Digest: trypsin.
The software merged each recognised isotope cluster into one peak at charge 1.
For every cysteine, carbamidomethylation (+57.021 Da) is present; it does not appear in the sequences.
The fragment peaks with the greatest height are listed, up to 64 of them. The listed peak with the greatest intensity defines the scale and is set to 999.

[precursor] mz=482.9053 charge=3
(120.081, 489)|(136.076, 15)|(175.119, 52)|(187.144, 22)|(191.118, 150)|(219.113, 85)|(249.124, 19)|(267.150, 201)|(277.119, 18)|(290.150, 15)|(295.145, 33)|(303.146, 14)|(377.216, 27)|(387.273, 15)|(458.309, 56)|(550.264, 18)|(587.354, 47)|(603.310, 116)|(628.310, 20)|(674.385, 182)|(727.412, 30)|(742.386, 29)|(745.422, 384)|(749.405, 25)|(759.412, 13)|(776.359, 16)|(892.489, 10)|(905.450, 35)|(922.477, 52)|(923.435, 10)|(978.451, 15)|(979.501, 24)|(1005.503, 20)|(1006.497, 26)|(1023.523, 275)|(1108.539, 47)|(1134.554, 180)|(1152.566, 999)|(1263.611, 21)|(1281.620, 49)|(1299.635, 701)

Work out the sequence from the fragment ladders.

Precursor (3+) at m/z 482.9053: neutral mass 1445.694 Da.

In the y series, reading runs from the C-terminus and begins at water plus a proton (19.018):
y1 175.119: +156.101 = R
y3 377.216: +202.097 = possibly A + M, or T + T
y5 603.310: +226.094 = possibly E + P
y6 759.412: +156.102 = R
y7 922.477: +163.065 = Y
y8 1023.523: +101.046 = T
y9 1152.566: +129.043 = E
y10 1299.635: +147.069 = F
Step from the final y ion to the whole peptide (MH+): 147.07 = F

Together the steps give FFETYR[gap 226.094][gap 202.097]R, with each open stretch written as its mass.

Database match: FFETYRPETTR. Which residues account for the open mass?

226.094: PE, 226.095 by calculation
202.097: TT, 202.095 by calculation
Peptide mass: 1445.694 Da (calculated).

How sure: firm
Ion assignments: 175.119 [y1] | 377.216 [y3] | 603.310 [y5] | 759.412 [y6] | 922.477 [y7] | 1023.523 [y8] | 1152.566 [y9] | 1299.635 [y10] | 295.145 [b2] | 742.386 [y6-NH3] | 905.450 [y7-NH3] | 1006.497 [y8-NH3] | 1134.554 [y9-H2O] | 1281.620 [y10-H2O] | 923.435 [b7-H2O] | 267.150 [a2] | 249.124 [internal-FE-CO] | 277.119 [internal-FE] | 550.264 [internal-ETYR] | 120.081 [F immonium] | 136.076 [Y immonium]